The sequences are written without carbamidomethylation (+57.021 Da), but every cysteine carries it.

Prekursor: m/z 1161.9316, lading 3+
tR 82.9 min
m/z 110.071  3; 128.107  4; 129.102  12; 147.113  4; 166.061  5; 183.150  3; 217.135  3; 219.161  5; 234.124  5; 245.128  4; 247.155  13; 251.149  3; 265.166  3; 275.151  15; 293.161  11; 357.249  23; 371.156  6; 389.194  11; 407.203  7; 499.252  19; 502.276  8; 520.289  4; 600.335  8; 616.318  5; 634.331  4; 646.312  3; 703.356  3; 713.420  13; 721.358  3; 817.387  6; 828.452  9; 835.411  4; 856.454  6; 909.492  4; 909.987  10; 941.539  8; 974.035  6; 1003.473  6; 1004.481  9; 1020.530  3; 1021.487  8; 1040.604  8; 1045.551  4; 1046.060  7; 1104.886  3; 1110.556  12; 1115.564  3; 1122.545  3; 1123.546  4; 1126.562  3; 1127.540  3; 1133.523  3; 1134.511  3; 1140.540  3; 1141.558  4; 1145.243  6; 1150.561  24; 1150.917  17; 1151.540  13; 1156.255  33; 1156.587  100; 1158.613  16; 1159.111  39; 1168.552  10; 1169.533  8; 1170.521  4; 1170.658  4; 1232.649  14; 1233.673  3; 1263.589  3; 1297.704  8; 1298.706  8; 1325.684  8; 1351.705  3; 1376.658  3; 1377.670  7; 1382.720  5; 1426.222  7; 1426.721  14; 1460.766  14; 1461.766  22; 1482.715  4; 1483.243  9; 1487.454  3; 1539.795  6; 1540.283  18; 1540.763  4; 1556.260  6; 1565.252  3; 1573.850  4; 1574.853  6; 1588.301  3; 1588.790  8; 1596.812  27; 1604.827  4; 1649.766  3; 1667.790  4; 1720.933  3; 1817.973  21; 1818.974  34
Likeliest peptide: (+42.01)-LHNLNSNWFPEGSKPFIYQEVIDLGGEPIK
Estimated probability: 90%
Other contenders: none close
Chemical formula: C162H239N39O47; Precursor mass error: +6.3 ppm; Share of listed intensity explained: 66%; Cleavages seen: 21 of 29; Order taken from the database: L1-H2, P10-E11, G12-K14, Q19-E20, G25-E27, P28-I29
Fragment annotation:
m/z 147.113: y1
m/z 357.249: y3
m/z 600.335: y6
m/z 713.420: y7
m/z 828.452: y8
m/z 941.539: y9
m/z 1040.604: y10
m/z 1297.704: y12
m/z 1460.766: y13
m/z 1573.850: y14
m/z 1720.933: y15
m/z 1817.973: y16
m/z 909.492: y16 2+
m/z 1045.551: y19 2+
m/z 1158.613: y21 2+
m/z 293.161: b2
m/z 407.203: b3
m/z 520.289: b4
m/z 634.331: b5
m/z 721.358: b6
m/z 835.411: b7
m/z 1021.487: b8
m/z 1168.552: b9
m/z 129.102: y1-H2O
m/z 275.151: b2-H2O
m/z 389.194: b3-H2O
m/z 502.276: b4-H2O
m/z 616.318: b5-H2O
m/z 703.356: b6-H2O
m/z 817.387: b7-H2O
m/z 1003.473: b8-H2O
m/z 1150.561: b9-H2O
m/z 1151.540: b9-NH3
m/z 1376.658: b11-H2O
m/z 1649.766: b14-NH3
m/z 1377.670: b23-NH3 2+
m/z 128.107: a1
m/z 265.166: a2
m/z 1156.255: parent-NH3 3+
m/z 371.156: int. PEGS
m/z 499.252: int. PEGSK
m/z 110.071: H immonium
m/z 1046.060: y19 2+ 13C
m/z 1156.587: parent-NH3 3+ 13C
m/z 1159.111: y21 2+ 13C
m/z 1298.706: y12 13C
m/z 1461.766: y13 13C
m/z 1574.853: y14 13C
m/z 1818.974: y16 13C

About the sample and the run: In terms of species, the sample is from Homo sapiens. Proteins were proteolysed with trypsin. Fragmentation by HCD.